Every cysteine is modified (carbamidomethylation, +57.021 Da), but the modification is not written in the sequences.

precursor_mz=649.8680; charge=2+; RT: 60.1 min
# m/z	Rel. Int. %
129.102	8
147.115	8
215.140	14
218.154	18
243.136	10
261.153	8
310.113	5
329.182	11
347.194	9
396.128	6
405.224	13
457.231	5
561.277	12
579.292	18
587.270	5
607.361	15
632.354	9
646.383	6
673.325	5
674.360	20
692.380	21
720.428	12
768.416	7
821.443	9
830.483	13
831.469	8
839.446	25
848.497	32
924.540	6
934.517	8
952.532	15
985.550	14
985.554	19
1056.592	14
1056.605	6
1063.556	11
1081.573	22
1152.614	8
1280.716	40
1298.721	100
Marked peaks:
y1-H2O 129.102
y1 147.115
a2 215.140
y2 218.154
b2 243.136
y3-H2O 329.182
y3 347.194
b5-H2O 561.277
b5 579.292
b6-H2O 674.360
b6 692.380
y6 720.428
b7-H2O 821.443
y7-H2O 830.483
y7-NH3 831.469
b7 839.446
y7 848.497
a8 924.540
b8-H2O 934.517
b8 952.532
y8 985.550
y9 1056.592
b9-H2O 1063.556
b9 1081.573
b10 1152.614
prec 1298.721
Rank 1: ELAHQIFLEAK (confidence 99%)
Modifications: none
Molecular formula: C60H95N15O17
Mass error: +14.2 ppm
Share of listed intensity explained: 75%
Bond coverage: 9 of 10
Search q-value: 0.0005
Precursor neutral mass: 1297.721 Da
Residues whose order the peaks leave open: E1-L2

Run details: The biological material was derived from Arabidopsis thaliana. The study asks how the hormone abscisic acid (ABA) stabilizes its receptor PYL8 by affecting the assembly of CRL4-CDDD E3 ubiquitin ligase complexes and their association with the COP9 signalosome (CSN) in Arabidopsis. Proteomic analysis was used to identify proteins associated with these complexes. Samples loaded on concentrator gel, in-gel trypsin digestion (Bruker Proteineer); nanoLC on BEH C18 column, 150 min gradient; TripleTOF 5600, positive ESI, information-dependent acquisition. Proteins were subjected to digestion with trypsin. Spectra from TripleTOF 5600.